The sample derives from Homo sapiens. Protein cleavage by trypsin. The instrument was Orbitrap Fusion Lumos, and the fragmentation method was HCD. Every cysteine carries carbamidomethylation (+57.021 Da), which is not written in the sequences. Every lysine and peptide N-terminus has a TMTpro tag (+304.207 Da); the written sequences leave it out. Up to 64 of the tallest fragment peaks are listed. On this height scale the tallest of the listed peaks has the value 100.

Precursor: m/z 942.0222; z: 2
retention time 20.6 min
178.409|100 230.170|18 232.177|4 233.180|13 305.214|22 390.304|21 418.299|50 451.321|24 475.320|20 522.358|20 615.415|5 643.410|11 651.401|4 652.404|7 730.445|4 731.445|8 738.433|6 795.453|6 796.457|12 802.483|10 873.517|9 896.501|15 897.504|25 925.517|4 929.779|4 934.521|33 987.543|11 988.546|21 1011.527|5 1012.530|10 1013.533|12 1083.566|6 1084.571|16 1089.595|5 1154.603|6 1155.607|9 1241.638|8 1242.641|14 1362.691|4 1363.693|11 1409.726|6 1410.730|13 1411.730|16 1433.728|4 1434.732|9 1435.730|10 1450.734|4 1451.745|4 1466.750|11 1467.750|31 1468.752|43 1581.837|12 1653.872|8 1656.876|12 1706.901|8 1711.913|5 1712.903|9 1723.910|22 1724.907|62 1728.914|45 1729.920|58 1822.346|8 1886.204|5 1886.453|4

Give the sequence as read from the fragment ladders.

The precursor ion at m/z 942.0222 carries charge 2+, so its neutral mass is 1882.030 Da.

With water plus a proton (19.018) as the starting point, the y ladder from the C-terminus reads:
y1 451.321: +432.303 = K(+304.21)
y2 522.358: +71.037 = A
y3 651.401: +129.043 = E
y4 738.433: +87.032 = S
y5 795.453: +57.020 = G
y6 896.501: +101.048 = T
y7 1011.527: +115.026 = D
Intact peptide (MH+) less the final y ion: 871.51 = residues left unassigned

b series (read from the N-terminus; start 1.007, a proton):
b1 418.299: +417.292 = L/I with the terminal +304.21
b2 475.320: +57.021 = G
b4 643.410: +168.090 = possibly A + P (order not shown)
b5 730.445: +87.035 = S
b ion 987.543: +257.098 = possibly A + W, or C(+57.02) + P, or E + Q (order not shown)

Joining the ladders at b 730.445 and y 1011.527: 142.07 = perhaps A + A

Together the steps give LG[gap 168.090]S[gap 142.07]DTGSEAK, with each open stretch written as its mass. L is written for L/I.

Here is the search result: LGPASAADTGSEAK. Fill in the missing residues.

The gap of 168.090 is PA, calculated 168.090.
The gap of 142.07 is AA, calculated 142.074.
Calculated mass 1882.029 Da; observed 1882.030 Da.

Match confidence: very high, 99%
Peak assignments:
ion	m/z
y1	451.321
y2	522.358
y3	651.401
y4	738.433
y5	795.453
y6	896.501
y7	1011.527
b1	418.299
b2	475.320
b4	643.410
b5	730.445
b8	987.543
a1	390.304
a4	615.415
intact tag	305.214